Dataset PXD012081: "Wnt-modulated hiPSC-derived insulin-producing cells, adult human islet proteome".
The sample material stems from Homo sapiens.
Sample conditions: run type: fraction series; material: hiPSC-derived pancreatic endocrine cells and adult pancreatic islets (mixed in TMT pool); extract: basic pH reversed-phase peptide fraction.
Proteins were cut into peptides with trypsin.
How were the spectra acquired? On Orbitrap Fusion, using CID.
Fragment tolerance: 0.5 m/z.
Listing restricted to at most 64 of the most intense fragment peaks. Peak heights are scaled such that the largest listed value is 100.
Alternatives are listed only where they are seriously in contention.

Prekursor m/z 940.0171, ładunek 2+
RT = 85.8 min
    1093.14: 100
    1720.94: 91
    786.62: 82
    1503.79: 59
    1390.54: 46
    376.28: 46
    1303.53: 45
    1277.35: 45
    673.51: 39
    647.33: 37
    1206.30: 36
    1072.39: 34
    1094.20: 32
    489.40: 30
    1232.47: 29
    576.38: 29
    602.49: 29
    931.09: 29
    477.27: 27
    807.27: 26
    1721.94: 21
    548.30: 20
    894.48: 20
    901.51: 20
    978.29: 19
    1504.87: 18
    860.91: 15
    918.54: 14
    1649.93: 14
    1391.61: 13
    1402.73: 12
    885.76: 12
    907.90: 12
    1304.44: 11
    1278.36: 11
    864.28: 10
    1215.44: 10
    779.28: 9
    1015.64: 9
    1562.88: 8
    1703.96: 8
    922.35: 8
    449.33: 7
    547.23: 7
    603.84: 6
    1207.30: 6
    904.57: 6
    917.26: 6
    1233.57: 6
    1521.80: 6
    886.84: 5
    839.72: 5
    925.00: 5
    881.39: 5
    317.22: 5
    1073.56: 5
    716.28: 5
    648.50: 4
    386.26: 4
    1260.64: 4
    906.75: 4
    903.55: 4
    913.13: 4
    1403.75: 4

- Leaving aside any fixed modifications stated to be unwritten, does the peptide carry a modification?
  Yes, this peptide has a TMT 6/10/11-plex tag on the N-terminus, carbamidomethylation on C2, carbamidomethylation on C5 and a TMT 6/10/11-plex tag on K13.

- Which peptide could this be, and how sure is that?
  [+229.1629]-SC[+57.0215]VAC[+57.0215]GNDIALIK[+229.1629]
Estimated probability: 99%

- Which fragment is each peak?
  1093.14 is b8 | 786.62 is y5 | 1503.79 is b12 | 1390.54 is b11 | 376.28 is y1 | 1303.53 is y10 | 1277.35 is b10 | 673.51 is y4 | 647.33 is b4 | 1206.30 is b9 | 1072.39 is y8 | 1094.20 is b8 13C | 489.40 is y2 | 1232.47 is y9 | 576.38 is b3 | 602.49 is y3 | 931.09 is prec-18^2 | 477.27 is b2 | 807.27 is b5 | 548.30 is a3 | 901.51 is y6 | 978.29 is b7 | 1504.87 is b12 13C | 1391.61 is b11 13C | 1402.73 is y11 | 1304.44 is y10 13C | 1278.36 is b10 13C | 864.28 is b6 | 1215.44 is y9-17 | 779.28 is a5 | 1015.64 is y7 | 1562.88 is y12 | 449.33 is a2 | 1207.30 is b9 13C | 1233.57 is y9 13C | 317.22 is b1 | 1073.56 is y8 13C | 648.50 is b4 13C | 1260.64 is b10-17 | 1403.75 is y11 13C

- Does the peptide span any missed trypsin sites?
  The peptide contains none.

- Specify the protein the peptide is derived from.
  Chymotrypsin-like elastase family member 3A (CELA3A, P09093), residues 116 to 128 (not unique: other genes encoding it, 1).

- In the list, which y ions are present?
  y1, y2, y3, y4, y5, y6, y7, y8, y9, y10, y11 and y12.

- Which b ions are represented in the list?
  b1, b2, b3, b4, b5, b6, b7, b8, b9, b10, b11 and b12.